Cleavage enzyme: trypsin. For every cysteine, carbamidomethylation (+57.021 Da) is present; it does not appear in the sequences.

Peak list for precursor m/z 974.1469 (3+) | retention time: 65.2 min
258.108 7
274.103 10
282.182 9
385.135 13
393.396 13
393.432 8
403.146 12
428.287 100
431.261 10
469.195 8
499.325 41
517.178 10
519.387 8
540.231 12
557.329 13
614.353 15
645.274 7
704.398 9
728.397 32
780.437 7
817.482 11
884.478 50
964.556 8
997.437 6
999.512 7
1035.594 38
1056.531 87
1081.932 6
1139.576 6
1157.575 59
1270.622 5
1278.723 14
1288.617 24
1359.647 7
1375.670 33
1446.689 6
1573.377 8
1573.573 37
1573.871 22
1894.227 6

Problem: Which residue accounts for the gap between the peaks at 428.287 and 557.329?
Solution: Spacing 129.042 -> glutamate (E), residue mass 129.043.

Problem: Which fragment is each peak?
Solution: 499.325 y5; 614.353 y6 +D; 728.397 y7 +N; 884.478 y9 +GV; 999.512 y10 +D; 1056.531 y11 +G; 1157.575 y12 +T; 1288.617 y13 +M; 1359.647 y14 +A; 1446.689 y15 +S; 428.287 b4; 557.329 b5 +E; 704.398 b6 +F; 817.482 b7 +L; 1375.670 b12; 1139.576 y12-H2O; 1270.622 y13-H2O; 258.108 int QE; 274.103 int TGD; 282.182 int PAL

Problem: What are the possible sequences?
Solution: SKIVEFLQEDGEVSAMTGDGVNDAPALK
Assignment confidence: very strong